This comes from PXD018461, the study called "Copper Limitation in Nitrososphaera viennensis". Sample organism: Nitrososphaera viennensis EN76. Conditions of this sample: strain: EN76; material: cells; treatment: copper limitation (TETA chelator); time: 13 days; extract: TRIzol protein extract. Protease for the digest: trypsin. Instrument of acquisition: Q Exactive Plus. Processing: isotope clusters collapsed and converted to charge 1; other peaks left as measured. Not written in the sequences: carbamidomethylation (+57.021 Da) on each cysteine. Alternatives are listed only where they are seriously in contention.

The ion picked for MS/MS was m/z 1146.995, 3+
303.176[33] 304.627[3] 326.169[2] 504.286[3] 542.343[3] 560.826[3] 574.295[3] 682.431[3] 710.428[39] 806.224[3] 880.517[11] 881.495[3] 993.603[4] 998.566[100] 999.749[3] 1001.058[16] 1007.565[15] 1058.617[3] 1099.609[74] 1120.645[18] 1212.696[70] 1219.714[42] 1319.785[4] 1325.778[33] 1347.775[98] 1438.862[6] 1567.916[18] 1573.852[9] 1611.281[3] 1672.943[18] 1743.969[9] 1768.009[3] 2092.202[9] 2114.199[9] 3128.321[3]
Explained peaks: y2 +QR = 303.176; y5 +VGD = 574.295; y9 = 998.566; y10 +T = 1099.609; y11 +L = 1212.696; y12 +L = 1325.778; y13 +L = 1438.862; y14 +E = 1567.916; y19 = 2092.202; b6 = 710.428; b9 +PAE = 1007.565; b9++ = 504.286; b10 +L = 1120.645; b10++ = 560.826; b11 +V = 1219.714; b12 +Q = 1347.775; b14 +PE = 1573.852; b15 +V = 1672.943; b16 +A = 1743.969; b18++ +KE = 1001.058; b19 +L = 2114.199; a6 = 682.431; a12 = 1319.785; int(PEV) = 326.169
Peptide candidates:
* VRINNIPAELVQPEVAKELLLTPLTLVGDQR - 0.99
Monoisotopic mass: 3437.9610 Da
Explained intensity: 94%
Cleavages seen: 16 of 30
Source protein: 30S ribosomal protein S9 (rps9p, A0A060HLY8)
Species: Nitrososphaera viennensis
Order not fixed by the main ion series: V1-I6, P7-E9, P13-E14, P23-L26, V27-D29, Q30-R31